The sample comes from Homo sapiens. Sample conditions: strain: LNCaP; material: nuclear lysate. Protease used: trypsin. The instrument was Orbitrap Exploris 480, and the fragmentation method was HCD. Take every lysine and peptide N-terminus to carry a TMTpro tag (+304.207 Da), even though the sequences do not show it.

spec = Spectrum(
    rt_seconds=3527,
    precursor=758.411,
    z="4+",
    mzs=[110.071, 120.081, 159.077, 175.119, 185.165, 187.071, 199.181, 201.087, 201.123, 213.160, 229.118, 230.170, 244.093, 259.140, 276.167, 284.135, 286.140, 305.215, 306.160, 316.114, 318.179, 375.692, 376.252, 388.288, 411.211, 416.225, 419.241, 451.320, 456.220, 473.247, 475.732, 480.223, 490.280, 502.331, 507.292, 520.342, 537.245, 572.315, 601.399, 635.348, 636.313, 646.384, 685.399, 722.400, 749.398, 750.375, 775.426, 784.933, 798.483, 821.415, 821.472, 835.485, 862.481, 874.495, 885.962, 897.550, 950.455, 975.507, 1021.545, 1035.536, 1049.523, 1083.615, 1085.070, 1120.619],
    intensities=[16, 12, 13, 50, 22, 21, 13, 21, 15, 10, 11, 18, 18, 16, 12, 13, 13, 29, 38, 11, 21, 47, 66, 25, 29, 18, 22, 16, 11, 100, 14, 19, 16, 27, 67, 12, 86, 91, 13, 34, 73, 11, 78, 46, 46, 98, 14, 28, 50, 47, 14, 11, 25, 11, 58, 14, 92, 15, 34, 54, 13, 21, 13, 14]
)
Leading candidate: AMQDAEVSKSDIGEVILVGGM(ox)TR [very strong]
Modifications: oxidation on M21
Formula: C116[13C]14H222N30[15N]4O43S2
Bond coverage: 17 of 22
Protein: Stress-70 protein, mitochondrial (HSPA9, P38646)
Location: 369-391
Species: Homo sapiens
Measured neutral mass: 3029.615 Da
Order not fixed by the main ion series: S8-K9, S10-D11, I12-E14, G20-M21
Fragment ions:
159.077 → DA-CO internal
175.119 → y1+
185.165 → VI-CO internal
187.071 → DA internal
201.087 → AE internal
201.123 → EV-CO internal
213.160 → VI internal
229.118 → EV internal
244.093 → QD internal
259.140 → y2-NH3+
276.167 → y2+
286.140 → DIG internal
305.215 → tag ion
316.114 → DAE internal
376.252 → b1+
416.225 → y4-CH4SO+
473.247 → y5-CH4SO+
480.223 → y4+
502.331 → SK-H2O internal
507.292 → b2+
520.342 → SK internal
537.245 → y5+
572.315 → y6-CH4SO+
635.348 → b3+
636.313 → y6+
685.399 → y7-CH4SO+
722.400 → SKSD internal
749.398 → y7+
750.375 → b4+
784.933 → b9++
798.483 → y8-CH4SO+
821.415 → b5+
862.481 → y8+
885.962 → b11++
897.550 → y9-CH4SO+
950.455 → b6+
1035.536 → b14++
1049.523 → b7+
1083.615 → y11-CH4SO+
1085.070 → b15++